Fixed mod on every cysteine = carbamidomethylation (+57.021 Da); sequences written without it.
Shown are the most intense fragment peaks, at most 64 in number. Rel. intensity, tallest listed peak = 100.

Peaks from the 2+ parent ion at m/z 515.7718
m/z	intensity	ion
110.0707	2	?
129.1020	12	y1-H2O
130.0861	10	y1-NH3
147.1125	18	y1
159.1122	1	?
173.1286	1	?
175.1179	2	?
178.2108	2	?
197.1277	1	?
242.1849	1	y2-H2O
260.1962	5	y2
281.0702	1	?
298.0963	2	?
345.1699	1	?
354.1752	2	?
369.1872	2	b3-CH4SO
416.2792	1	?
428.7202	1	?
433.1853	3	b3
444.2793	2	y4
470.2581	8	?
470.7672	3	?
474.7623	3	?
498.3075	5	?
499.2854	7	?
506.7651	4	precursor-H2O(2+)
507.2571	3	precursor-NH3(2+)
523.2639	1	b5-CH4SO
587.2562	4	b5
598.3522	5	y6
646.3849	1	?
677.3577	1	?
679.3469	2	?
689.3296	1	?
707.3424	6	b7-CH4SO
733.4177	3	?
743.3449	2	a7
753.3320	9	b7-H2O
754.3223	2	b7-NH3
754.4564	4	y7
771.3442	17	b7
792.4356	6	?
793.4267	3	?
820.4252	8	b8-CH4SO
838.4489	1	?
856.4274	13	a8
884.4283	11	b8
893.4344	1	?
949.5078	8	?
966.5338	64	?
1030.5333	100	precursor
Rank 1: M(+15.99)ERPGPSLK
Conf.: firm
Elemental formula: C43H75N13O14S
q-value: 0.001
Residues the ladder does not order: M1-E2, P4-G5, P6-S7

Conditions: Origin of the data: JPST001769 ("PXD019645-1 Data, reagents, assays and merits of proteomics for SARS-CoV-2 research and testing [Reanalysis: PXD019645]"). The data also served to build spectral libraries for DIA and PRM assays of SARS-CoV-2 proteins. Protein cleavage by trypsin. Acquired on Orbitrap Fusion Lumos.